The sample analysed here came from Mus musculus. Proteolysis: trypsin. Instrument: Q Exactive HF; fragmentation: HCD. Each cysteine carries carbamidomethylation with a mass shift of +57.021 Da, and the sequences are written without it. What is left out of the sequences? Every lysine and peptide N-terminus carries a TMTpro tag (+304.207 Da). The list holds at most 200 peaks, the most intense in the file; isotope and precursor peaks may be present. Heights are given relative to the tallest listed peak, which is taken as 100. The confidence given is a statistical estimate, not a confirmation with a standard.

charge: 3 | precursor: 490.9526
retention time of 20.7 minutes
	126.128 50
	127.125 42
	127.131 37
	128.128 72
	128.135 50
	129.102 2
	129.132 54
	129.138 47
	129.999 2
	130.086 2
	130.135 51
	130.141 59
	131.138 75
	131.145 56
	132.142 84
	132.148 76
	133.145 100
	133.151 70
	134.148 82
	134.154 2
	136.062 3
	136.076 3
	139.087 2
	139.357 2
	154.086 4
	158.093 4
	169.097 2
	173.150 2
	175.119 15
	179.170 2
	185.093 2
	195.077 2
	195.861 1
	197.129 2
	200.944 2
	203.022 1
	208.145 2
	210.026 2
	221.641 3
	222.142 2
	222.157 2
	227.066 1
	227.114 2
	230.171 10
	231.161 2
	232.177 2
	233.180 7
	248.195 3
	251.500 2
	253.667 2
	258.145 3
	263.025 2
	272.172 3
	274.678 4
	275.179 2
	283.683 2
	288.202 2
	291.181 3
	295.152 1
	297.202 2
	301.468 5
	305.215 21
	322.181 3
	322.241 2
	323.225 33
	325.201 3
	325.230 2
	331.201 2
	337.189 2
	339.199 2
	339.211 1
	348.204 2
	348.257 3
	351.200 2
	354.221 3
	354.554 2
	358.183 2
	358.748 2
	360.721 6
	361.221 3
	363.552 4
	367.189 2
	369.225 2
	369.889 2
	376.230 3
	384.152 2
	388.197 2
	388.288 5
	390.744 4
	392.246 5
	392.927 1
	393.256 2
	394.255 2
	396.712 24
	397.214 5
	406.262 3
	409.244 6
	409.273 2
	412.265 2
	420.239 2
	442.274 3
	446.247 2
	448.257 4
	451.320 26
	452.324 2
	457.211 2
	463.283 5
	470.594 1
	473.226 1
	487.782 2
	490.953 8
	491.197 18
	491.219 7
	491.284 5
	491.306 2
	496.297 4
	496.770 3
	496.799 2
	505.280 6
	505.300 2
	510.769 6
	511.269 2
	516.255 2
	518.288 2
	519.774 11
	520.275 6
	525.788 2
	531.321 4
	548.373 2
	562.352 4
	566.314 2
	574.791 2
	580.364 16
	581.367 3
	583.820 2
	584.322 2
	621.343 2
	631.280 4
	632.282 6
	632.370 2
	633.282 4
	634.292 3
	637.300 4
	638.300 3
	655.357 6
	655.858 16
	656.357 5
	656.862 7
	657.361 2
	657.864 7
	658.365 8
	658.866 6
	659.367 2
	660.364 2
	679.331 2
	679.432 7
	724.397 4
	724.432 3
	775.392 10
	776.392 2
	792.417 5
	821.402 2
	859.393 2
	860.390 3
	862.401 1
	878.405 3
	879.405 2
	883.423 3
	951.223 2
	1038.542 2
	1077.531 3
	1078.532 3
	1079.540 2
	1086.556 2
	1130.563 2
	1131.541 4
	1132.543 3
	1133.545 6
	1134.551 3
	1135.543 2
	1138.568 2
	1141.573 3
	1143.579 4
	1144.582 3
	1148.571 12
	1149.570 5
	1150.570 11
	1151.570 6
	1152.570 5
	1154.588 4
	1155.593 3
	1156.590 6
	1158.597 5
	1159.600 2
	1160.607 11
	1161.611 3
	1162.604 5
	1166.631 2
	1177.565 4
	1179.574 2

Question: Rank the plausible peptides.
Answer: SREDVEK
Est. probability: 0.98

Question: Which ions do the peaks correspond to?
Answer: reporter ion (133.145), reporter ion (132.142), reporter ion (134.148), reporter ion (132.148), reporter ion (131.138), reporter ion (128.128), reporter ion (133.151), reporter ion (130.141), reporter ion (131.145), reporter ion (129.132), reporter ion (130.135), reporter ion (128.135), reporter ion (126.128), reporter ion (129.138), reporter ion (127.125), reporter ion (127.131), y1+ (451.320), b4++ (396.712), cleaved tag (305.215), y2+ (580.364), b4-NH3+ (775.392), prec+++ (490.953), y3+ (679.432), b6++ (510.769), b1+ (392.246), b4++ isotope (397.214), b4+ (792.417), prec+++ isotope (491.284), y2-H2O+ (562.352), b2-NH3+ (531.321), b2++ (274.678), y2+ isotope (581.367), b3-NH3+ (660.364), b6++ isotope (511.269), y1+ isotope (452.324), b4-NH3++ (388.197), reporter ion (134.154), b3++ (339.199), b5++ (446.247), b4-NH3+ isotope (776.392), b2++ isotope (275.179)